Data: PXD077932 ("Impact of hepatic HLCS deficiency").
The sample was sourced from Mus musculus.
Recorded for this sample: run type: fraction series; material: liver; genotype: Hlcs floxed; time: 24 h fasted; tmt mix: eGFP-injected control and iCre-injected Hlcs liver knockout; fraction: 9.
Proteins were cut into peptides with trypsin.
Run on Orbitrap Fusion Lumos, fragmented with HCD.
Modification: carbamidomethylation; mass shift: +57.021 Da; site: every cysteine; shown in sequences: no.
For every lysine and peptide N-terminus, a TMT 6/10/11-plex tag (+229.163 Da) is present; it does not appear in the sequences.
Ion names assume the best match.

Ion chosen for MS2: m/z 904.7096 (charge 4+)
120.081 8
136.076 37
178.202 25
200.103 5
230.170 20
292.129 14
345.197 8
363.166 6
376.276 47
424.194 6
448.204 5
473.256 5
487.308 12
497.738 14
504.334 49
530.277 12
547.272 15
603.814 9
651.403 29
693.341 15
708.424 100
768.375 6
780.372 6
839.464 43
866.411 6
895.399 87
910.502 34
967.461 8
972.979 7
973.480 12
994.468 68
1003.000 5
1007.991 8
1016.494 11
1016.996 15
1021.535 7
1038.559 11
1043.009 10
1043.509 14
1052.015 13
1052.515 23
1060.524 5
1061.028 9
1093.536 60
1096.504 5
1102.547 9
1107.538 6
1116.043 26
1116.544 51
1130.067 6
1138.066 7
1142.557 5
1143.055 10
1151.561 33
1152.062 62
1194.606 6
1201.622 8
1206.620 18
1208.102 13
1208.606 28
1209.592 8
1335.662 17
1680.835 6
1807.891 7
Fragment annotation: y1 +K (376.276), y2 +Q (504.334), y3 +F (651.403), y4 +G (708.424), y5 +M (839.464), y6 +A (910.502), y7 +Q (1038.559), y8 +Y (1201.622), b1 +D (345.197), b2 +Q (473.256), b3 +G (530.277), b4 +Y (693.341), b5 +S (780.372), b6 +D (895.399), b7 +V (994.468), b8 +V (1093.536), b9 +L (1206.620), b10 +E (1335.662), b15 (1807.891), b16²⁺ +H (972.979), b17²⁺ +S (1016.494), b18²⁺ +A (1052.015), b19²⁺ +Q (1116.043), b20²⁺ +A (1151.561), b21²⁺ +L (1208.102), y2-NH3 (487.308), y7-NH3 (1021.535), b17-NH3²⁺ (1007.991), b18-H2O²⁺ (1043.009), b18-NH3²⁺ (1043.509), b19-NH3²⁺ (1107.538), b20-H2O²⁺ (1142.557), b20-NH3²⁺ (1143.055), AQ internal (200.103), YQ internal (292.129), YQA internal (363.166), QHSA internal (424.194), F immonium (120.081), Y immonium (136.076), tag ion (230.170), b16²⁺ iso1 (973.480), b17²⁺ iso1 (1016.996), b18²⁺ iso1 (1052.515), b19²⁺ iso1 (1116.544), b20²⁺ iso1 (1152.062), b21²⁺ iso1 (1208.606)
Match: DQGYSDVVLETGSVQHSAQALYQAMGFQK, probability 0.99
Modifications: only the fixed ones
Chemical formula: C153[13C]8H249N39[15N]2O51S
Calculated monoisotopic mass: 3614.8081 Da
Precursor error: +0.3 ppm
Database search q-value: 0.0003
Neutral mass: 3614.809 Da